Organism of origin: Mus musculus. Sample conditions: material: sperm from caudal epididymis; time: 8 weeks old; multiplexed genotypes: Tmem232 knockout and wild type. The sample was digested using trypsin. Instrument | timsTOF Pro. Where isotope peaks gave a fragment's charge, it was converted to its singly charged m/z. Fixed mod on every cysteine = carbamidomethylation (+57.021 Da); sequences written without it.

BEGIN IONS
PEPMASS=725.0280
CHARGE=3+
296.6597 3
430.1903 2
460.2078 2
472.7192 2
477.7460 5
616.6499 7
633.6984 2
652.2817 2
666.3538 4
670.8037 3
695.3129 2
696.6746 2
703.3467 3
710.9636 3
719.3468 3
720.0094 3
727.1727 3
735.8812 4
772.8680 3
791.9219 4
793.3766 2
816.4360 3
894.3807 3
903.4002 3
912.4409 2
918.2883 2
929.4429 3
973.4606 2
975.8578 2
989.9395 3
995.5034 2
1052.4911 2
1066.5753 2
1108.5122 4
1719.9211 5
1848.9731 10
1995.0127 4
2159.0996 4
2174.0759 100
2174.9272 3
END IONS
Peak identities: 1719.9211: b15; 735.8812: y12(2+); 791.9219: b14(2+); 1995.0127: b17; 703.3467: b6; 670.8037: y11-NH3(2+); 719.3468: precursor-NH3(3+); 816.4360: b7; 903.4002: y7; 1066.5753: b9
Top hit: YSRPAQLHIGFQALHQFC
Posterior probability: 0.70